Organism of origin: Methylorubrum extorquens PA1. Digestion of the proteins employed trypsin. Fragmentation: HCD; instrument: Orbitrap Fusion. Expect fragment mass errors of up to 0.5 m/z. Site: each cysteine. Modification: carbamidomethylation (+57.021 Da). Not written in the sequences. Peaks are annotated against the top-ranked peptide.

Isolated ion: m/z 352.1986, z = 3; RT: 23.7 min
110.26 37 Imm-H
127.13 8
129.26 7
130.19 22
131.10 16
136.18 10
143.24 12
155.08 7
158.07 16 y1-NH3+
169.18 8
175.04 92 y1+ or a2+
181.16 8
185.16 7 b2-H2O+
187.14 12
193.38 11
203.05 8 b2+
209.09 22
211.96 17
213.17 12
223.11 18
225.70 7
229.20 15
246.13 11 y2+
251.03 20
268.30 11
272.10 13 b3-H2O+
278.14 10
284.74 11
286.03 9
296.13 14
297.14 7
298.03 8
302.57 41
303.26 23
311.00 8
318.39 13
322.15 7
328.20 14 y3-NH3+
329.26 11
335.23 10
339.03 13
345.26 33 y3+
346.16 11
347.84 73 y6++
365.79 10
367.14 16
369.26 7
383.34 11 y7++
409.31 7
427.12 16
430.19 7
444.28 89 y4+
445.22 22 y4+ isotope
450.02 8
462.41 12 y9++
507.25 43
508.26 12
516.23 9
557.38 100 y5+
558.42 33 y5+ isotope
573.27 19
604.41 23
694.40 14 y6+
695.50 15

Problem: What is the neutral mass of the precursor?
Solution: 1053.574 Da, i.e. (m/z − 1.00728) × 3.

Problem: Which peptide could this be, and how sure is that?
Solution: MASAHLVVAR 0.99

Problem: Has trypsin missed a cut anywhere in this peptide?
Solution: It has none.

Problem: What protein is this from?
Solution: UDP-N-acetylglucosamine--N-acetylmuramyl-(pentapeptide) pyrophosphoryl-undecaprenol N-acetylglucosamine transferase (murG, A9VWV3), residues 261 to 270.

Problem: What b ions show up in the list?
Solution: b2.